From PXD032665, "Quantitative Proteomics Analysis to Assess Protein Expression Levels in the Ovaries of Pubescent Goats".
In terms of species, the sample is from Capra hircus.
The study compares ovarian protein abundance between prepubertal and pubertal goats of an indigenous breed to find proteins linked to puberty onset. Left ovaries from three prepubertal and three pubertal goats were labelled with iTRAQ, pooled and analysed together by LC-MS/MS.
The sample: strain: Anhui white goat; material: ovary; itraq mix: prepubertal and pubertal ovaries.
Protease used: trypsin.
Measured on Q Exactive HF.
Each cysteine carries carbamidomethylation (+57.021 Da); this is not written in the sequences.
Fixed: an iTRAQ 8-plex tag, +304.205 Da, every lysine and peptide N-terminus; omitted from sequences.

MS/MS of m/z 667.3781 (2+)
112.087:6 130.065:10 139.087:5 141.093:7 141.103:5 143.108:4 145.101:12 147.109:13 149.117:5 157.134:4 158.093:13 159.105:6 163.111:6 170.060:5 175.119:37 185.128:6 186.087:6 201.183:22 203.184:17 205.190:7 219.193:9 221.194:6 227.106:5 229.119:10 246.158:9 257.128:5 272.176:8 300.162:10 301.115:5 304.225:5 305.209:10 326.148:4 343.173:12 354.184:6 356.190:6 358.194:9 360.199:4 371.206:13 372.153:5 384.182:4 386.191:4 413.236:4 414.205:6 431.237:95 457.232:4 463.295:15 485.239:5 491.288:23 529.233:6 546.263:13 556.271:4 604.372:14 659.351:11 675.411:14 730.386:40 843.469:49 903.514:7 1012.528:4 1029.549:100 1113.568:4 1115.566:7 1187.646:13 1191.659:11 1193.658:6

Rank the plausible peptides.
WLAIDANAR, high

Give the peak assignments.
- 112.09: imm R-NH3
- 157.13: internal LA-CO
- 158.09: y1-NH3
- 175.12: y1
- 185.13: internal LA
- 186.09: internal AN
- 229.12: internal ID
- 246.16: y2
- 301.12: internal DAN
- 343.17: y3-NH3
- 360.20: y3
- 372.15: internal DANA
- 413.24: y8-H2O 2+
- 414.21: y4-NH3
- 431.24: y4
- 463.30: a1
- 491.29: b1
- 529.23: y5-NH3
- 546.26: y5
- 604.37: b2
- 659.35: y6
- 675.41: b3
- 730.39: y7
- 843.47: y8
- 903.51: b5